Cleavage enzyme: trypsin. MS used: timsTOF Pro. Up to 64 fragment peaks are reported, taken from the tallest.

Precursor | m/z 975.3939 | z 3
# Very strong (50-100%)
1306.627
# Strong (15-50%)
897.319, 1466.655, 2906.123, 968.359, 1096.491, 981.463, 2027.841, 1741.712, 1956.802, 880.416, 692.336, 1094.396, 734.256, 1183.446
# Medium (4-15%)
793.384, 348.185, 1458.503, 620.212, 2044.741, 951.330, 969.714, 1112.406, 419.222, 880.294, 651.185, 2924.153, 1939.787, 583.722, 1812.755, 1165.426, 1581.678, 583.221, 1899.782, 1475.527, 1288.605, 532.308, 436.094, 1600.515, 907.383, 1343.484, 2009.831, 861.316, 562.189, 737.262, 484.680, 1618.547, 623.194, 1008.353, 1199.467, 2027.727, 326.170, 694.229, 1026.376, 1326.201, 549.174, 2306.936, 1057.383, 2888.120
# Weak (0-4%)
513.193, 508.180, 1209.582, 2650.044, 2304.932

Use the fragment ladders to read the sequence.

Converting the precursor at m/z 975.3939 (3+) to neutral mass gives 2923.160 Da.

y fragments, read from the C-terminus, starting with one water and one proton (19.018):
y(n) 348.185: +329.167 = an open gap
y(n) 419.222: +71.037 = A
y(n) 532.308: +113.086 = L/I
y(n) 692.336: +160.028 = C(+57.02)
y(n) 793.384: +101.048 = T
y(n) 880.416: +87.032 = S
y(n) 981.463: +101.047 = T
y(n) 1096.491: +115.028 = D
y(n) 1209.582: +113.091 = L/I
y(n) 1306.627: +97.045 = P
y(n) 1466.655: +160.028 = C(+57.02)
y(n) 1581.678: +115.023 = D
y(n) 1741.712: +160.034 = C(+57.02)
y(n) 1812.755: +71.043 = A
y(n) 1899.782: +87.027 = S
y(n) 1956.802: +57.020 = G
y(n) 2027.841: +71.039 = A
y(n) 2304.932: +277.091 = a gap that fits N + Y (order open)
Beyond the last y ion, up to the whole peptide (MH+): 619.24 = an open gap

b ladder, read from the N-terminal end, beginning with a proton (1.007):
b(n) 549.174: +548.167 = an open gap
b(n) 620.212: +71.038 = A
b(n) 734.256: +114.044 = N
b(n) 897.319: +163.063 = Y
b(n) 968.359: +71.040 = A
b(n) 1112.406: +144.047 = a gap that fits G + S (order open)
b(n) 1183.446: +71.040 = A
b(n) 1343.484: +160.038 = C(+57.02)
b(n) 1458.503: +115.019 = D
b(n) 2044.741: +586.238 = an open gap

Combined: {548.167}ANYAGSAC(cam)DC(cam)PLDTSTC(cam)LA{329.167}. These steps give only the mass of each gap. L = Leu or Ile.

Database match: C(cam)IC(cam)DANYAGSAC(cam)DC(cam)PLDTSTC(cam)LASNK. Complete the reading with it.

Gap 548.167 -> C(cam)IC(cam)D (548.172)
Gap 329.167 -> SNK (329.170)
The whole peptide comes to 2923.155 Da, against 2923.160 measured.

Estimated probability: 99%
Peak assignments: y12+ = 1306.63; b7+ = 897.32; y13+ = 1466.66; b8+ = 968.36; y10+ = 1096.49; y9+ = 981.46; y19+ = 2027.84; y15+ = 1741.71; y18+ = 1956.80; y8+ = 880.42; y6+ = 692.34; b10-H2O+ = 1094.40; b6+ = 734.26; b11+ = 1183.45; y7+ = 793.38; y3+ = 348.19; b13+ = 1458.50; b5+ = 620.21; b18+ = 2044.74; b8-NH3+ = 951.33; parent-NH3+++ = 969.71; b10+ = 1112.41; y4+ = 419.22; b7-NH3+ = 880.29; parent+ = 2924.15; y18-NH3+ = 1939.79; y16+ = 1812.76; b11-H2O+ = 1165.43; y14+ = 1581.68; y17+ = 1899.78; y12-H2O+ = 1288.61; y5+ = 532.31; int. C(cam)DC(cam) = 436.09; b14-H2O+ = 1600.52; b12+ = 1343.48; y19-H2O+ = 2009.83; b9-NH3+ = 1008.35; b18-NH3+ = 2027.73; int. PLD = 326.17; b4+ = 549.17; y11+ = 1209.58; y21+ = 2304.93